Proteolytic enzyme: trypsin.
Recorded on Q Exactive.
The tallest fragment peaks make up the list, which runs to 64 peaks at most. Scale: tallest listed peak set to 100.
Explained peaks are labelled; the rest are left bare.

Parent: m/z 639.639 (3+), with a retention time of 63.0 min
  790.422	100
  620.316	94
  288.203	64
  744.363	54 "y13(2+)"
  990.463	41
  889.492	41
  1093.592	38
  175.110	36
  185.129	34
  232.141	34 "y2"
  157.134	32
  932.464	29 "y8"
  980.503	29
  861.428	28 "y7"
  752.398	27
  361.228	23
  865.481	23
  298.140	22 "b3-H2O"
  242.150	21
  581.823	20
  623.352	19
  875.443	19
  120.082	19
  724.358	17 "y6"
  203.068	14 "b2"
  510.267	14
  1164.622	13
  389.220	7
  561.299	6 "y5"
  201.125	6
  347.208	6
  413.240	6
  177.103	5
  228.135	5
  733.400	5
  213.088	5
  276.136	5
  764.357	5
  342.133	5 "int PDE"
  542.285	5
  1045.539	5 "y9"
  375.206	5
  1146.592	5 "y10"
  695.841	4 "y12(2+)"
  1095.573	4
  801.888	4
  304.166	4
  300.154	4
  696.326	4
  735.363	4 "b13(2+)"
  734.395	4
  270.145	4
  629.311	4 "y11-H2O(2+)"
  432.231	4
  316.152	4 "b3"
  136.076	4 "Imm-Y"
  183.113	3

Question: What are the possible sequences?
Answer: DSLNPDETLAHYLTDGR
Est. probability: 99%
Probably co-isolated: LAGFVGIPSFNR/2 at m/z 639.36, with 185.129 = b2, 242.150 = b3, 389.220 = b4, 620.316 = y5, 733.400 = y6, 790.422 = y7, 889.492 = y8, 1164.622 = y11